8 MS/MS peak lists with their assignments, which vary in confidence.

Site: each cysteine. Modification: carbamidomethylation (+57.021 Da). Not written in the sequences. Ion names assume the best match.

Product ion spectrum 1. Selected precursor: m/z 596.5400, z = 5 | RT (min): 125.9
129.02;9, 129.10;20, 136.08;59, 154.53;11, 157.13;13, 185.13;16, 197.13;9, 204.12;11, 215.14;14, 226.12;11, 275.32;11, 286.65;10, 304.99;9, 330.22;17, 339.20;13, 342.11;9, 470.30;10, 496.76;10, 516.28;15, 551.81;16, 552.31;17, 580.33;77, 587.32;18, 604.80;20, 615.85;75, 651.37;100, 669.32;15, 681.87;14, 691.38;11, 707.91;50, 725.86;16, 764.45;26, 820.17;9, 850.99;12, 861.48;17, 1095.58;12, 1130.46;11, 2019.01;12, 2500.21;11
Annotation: 330.22 -> y5^2; 339.20 -> y8^3 +QLD; 580.33 -> y10^2 +GS; 615.85 -> y11^2 +A; 651.37 -> y12^2 +A; 707.91 -> y13^2 +L; 764.45 -> y14^2 +L; 861.48 -> b7; 1095.58 -> b9 +YA; 129.10 -> y1-18; 681.87 -> b12-18^2; 157.13 -> int. AL-28; 185.13 -> int. AL; 197.13 -> int. LT-18; 215.14 -> int. LT; 136.08 -> Y immonium
Putative IDs: {"LVKYDELYAALTALLAAGSQLDTVRRK": 0.90}

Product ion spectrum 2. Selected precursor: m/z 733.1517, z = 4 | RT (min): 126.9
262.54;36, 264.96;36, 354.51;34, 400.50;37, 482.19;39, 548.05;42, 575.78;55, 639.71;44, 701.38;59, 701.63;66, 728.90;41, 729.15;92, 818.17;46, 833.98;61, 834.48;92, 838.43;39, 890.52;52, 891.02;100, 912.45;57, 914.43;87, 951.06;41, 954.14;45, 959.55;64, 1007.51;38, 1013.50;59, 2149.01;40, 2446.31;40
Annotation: 833.98 -> y14^2; 890.52 -> y15^2 +L; 639.71 -> y16^3 +H; 914.43 -> b8; 1013.50 -> b9 +V; 575.78 -> b10^2 +H; 728.90 -> precursor-17^4; 729.15 -> precursor-17^4+i; 834.48 -> y14^2+i; 891.02 -> y15^2+i
Putative IDs: {"NERSALNEVHLVVMRLLSVFMSRTK": 0.60}

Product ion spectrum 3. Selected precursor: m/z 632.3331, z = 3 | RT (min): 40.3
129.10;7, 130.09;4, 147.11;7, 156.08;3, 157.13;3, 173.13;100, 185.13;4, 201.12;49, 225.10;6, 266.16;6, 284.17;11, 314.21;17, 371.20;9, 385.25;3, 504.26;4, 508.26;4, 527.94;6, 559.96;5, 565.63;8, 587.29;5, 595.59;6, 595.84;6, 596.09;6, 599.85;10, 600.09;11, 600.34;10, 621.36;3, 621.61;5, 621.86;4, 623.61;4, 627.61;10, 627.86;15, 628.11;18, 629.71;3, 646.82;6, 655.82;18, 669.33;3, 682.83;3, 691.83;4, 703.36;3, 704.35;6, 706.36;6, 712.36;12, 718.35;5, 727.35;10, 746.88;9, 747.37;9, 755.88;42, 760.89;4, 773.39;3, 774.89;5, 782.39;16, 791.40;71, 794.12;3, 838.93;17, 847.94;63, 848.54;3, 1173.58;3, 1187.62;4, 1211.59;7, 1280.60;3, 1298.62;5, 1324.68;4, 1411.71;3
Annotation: 147.11 -> y1 +K; 284.17 -> y2 +H; 371.20 -> y3 +S; 508.26 -> y4 +H; 1173.58 -> y10; 587.29 -> y10^2; 655.82 -> y11^2 +H; 712.36 -> y12^2 +L; 755.88 -> y13^2 +S; 791.40 -> y14^2 +A; 527.94 -> y14^3; 847.94 -> y15^2 +L; 565.63 -> y15^3; 201.12 -> b2 +SL; 314.21 -> b3 +L; 385.25 -> b4 +A; 129.10 -> y1-18; 130.09 -> y1-17; 266.16 -> y2-18; 646.82 -> y11-18^2; 703.36 -> y12-18^2; 746.88 -> y13-18^2; 747.37 -> y13-17^2; 782.39 -> y14-18^2; 838.93 -> y15-18^2; 173.13 -> a2; 157.13 -> int. LA-28; 185.13 -> int. LA; 225.10 -> int. HS
Putative IDs: {"SLLASLHTSRSAYHSHK": 0.99}

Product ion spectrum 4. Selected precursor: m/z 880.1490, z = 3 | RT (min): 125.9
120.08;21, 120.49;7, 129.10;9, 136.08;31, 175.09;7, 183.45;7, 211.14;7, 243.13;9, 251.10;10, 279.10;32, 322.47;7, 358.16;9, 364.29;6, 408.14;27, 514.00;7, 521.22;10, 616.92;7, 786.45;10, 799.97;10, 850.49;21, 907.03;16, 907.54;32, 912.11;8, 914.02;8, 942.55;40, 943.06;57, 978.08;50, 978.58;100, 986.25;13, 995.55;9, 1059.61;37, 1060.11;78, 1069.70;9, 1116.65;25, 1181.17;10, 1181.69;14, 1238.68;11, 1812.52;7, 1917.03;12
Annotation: 799.97 -> y15^2; 850.49 -> y16^2 +T; 907.03 -> y17^2 +L; 942.55 -> y18^2 +A; 978.08 -> y19^2 +A; 1059.61 -> y20^2 +Y; 279.10 -> b2 +YD; 408.14 -> b3 +E; 521.22 -> b4 +L; 129.10 -> y1-18; 251.10 -> a2; 358.16 -> int. DEL; 136.08 -> Y immonium; 943.06 -> y18^2+i; 978.58 -> y19^2+i; 1060.11 -> y20^2+i
Putative IDs: {"YDELYAALTALLAAGSQLDTVRRK": 0.90}

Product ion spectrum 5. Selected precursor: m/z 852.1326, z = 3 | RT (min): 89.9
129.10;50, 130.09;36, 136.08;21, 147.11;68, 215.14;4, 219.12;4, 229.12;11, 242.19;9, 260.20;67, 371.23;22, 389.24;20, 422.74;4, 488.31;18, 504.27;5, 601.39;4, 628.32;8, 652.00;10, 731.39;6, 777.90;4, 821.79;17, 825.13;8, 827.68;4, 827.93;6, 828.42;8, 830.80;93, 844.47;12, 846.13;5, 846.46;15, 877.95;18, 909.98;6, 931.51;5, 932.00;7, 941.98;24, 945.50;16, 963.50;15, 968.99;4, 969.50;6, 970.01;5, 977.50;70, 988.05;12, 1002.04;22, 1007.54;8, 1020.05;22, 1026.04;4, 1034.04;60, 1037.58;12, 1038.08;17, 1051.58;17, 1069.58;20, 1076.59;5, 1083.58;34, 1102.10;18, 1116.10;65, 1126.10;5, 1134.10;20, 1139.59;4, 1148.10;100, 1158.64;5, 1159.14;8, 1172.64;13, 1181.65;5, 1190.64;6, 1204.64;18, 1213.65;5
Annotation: 147.11 -> y1 +K; 260.20 -> y2 +L; 389.24 -> y3 +E; 488.31 -> y4 +V; 601.39 -> y5 +I; 1076.59 -> y18^2; 731.39 -> b6; 844.47 -> b7 +L; 422.74 -> b7^2; 1007.54 -> b8 +Y; 777.90 -> b12^2; 828.42 -> b13^2 +T; 877.95 -> b14^2 +V; 941.98 -> b15^2 +Q; 977.50 -> b16^2 +A; 1034.04 -> b17^2 +I; 1083.58 -> b18^2 +V; 1148.10 -> b19^2 +E; 1204.64 -> b20^2 +L; 129.10 -> y1-18; 130.09 -> y1-17; 242.19 -> y2-18; 371.23 -> y3-18; 968.99 -> b16-17^2; 1139.59 -> b19-17^2; 219.12 -> a2; 830.80 -> precursor-64^3; 846.13 -> precursor-18^3; 846.46 -> precursor-17^3; 215.14 -> int. TI; 229.12 -> int. VE; 136.08 -> Y immonium; 969.50 -> b16-17^2+i
Putative IDs: {"M(ox)VRTINLYYNNRTVQAIVELK": 0.99}

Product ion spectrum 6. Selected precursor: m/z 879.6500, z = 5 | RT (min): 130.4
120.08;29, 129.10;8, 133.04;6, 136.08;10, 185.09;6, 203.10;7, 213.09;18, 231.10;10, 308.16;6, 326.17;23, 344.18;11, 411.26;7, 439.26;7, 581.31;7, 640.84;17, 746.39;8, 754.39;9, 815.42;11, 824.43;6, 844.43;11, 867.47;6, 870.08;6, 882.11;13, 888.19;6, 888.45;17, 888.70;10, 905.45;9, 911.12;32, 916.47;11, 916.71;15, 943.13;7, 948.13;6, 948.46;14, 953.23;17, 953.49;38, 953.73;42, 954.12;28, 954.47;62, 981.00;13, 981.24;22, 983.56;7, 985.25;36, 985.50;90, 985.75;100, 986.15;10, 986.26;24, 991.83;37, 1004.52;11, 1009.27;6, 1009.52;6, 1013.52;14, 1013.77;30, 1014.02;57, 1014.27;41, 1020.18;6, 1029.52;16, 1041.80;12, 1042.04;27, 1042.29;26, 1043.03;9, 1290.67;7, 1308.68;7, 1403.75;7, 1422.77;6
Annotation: 754.39 -> y6; 867.47 -> y7 +I; 1004.52 -> y8 +H; 746.39 -> y12^2; 882.11 -> y22^3; 911.12 -> y23^3 +S; 991.83 -> y25^3 +LE; 1029.52 -> y26^3 +L; 231.10 -> b2 +ET; 344.18 -> b3 +L; 581.31 -> b9^2; 1308.68 -> b10 +F; 129.10 -> y1-18; 905.45 -> y15-18^2; 213.09 -> b2-18; 326.17 -> b3-18; 439.26 -> b4-18; 983.56 -> b8-18; 1290.67 -> b10-18; 1403.75 -> b11-18; 203.10 -> a2; 120.08 -> F immonium; 133.04 -> C(cam) immonium; 136.08 -> Y immonium
Putative IDs: {"ETLIQFLRCFLLESNSSSVRWQAHCLTLHIYRNSSK": 0.90}

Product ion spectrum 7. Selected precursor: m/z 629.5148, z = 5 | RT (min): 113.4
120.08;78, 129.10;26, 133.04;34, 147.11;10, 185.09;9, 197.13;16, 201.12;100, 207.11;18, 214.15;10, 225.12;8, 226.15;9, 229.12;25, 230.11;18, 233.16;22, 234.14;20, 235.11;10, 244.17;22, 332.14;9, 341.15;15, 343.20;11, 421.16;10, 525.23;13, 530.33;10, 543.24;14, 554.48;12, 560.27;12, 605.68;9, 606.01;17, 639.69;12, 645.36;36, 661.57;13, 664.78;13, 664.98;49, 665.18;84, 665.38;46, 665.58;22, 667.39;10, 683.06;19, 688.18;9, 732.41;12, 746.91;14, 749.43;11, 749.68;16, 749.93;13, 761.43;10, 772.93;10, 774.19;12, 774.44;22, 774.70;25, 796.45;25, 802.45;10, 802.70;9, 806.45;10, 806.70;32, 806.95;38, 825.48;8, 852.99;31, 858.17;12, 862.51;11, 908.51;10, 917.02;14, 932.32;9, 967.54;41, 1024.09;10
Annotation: 147.11 -> y1 +K; 244.17 -> y2 +P; 530.33 -> y5 +ASK; 667.39 -> y6 +H; 746.91 -> y12^2; 796.45 -> y13^2 +V; 852.99 -> y14^2 +L; 917.02 -> y15^2 +Q; 967.54 -> y16^2 +T; 645.36 -> y16^3; 1024.09 -> y17^2 +I; 683.06 -> y17^3; 543.24 -> b5; 129.10 -> y1-18; 226.15 -> y2-18; 908.51 -> y15-17^2; 225.12 -> b2-17; 525.23 -> b5-18; 932.32 -> b8-18; 214.15 -> a2; 343.20 -> a3; 120.08 -> F immonium; 133.04 -> C(cam) immonium
Putative IDs: {"QLEGDCCSFITQLVNHFWKLHASKPK": 0.90}

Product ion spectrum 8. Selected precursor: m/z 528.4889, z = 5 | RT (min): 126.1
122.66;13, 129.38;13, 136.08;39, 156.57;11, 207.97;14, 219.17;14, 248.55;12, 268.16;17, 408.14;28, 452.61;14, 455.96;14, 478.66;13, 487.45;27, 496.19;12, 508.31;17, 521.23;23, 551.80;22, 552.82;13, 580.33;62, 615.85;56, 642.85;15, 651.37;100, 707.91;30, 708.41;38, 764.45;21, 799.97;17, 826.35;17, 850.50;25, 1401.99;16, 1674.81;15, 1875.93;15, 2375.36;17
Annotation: 508.31 -> y8^2; 580.33 -> y10^2 +GS; 615.85 -> y11^2 +A; 651.37 -> y12^2 +A; 707.91 -> y13^2 +L; 764.45 -> y14^2 +L; 799.97 -> y15^2 +A; 850.50 -> y16^2 +T; 408.14 -> b3 +YDE; 521.23 -> b4 +L; 826.35 -> b7 +YAA; 642.85 -> y12-17^2; 136.08 -> Y immonium; 708.41 -> y13^2+i
Putative IDs: {"YDELYAALTALLAAGSQLDTVRRK": 0.90}

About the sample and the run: Digestion enzyme: trypsin. Instrument and fragmentation method: Orbitrap Exploris 480, HCD.